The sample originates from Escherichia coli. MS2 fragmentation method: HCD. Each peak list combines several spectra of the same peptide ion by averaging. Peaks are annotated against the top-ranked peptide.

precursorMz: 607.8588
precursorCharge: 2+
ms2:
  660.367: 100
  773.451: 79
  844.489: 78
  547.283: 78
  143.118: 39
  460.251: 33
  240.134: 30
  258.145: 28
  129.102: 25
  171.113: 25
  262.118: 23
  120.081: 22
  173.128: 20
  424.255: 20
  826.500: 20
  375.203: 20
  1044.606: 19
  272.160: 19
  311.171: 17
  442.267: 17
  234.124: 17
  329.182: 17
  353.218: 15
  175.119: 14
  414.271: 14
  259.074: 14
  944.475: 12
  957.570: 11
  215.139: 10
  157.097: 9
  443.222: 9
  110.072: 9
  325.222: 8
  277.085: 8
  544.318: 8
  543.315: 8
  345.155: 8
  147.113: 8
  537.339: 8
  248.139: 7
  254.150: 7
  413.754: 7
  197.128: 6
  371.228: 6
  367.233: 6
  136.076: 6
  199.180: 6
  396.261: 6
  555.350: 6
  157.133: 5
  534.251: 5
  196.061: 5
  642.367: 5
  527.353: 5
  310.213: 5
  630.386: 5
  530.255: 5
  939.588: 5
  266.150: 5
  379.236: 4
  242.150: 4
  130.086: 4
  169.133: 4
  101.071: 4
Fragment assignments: y6+ 660.37, y7+ 773.45, y8+ 844.49, y5+ 547.28, a2+ 143.12, y4+ 460.25, b3-H2O+ 240.13, b3+ 258.15, b2+ 171.11, b5-H2O+ 424.26, y10+ 1044.61, internal SLA 272.16, b5+ 442.27, b4-H2O+ 353.22, y1+ 175.12, a5+ 414.27, y9+ 957.57, y4-NH3+ 443.22, b6-H2O+ 537.34, internal SLA-H2O 254.15, b4+ 371.23, b6+ 555.35, a6+ 527.35, y5-NH3+ 530.26
First choice: GISLAILSPTSR
ID confidence: 0.99
Mods: none
Molecular formula: C53H95N15O17
Theoretical neutral mass: 1213.7030 Da
Matched intensity: 63%
Backbone bonds with an ion: 8 of 11
Residues the ladder does not order: G1-I2, P9-S11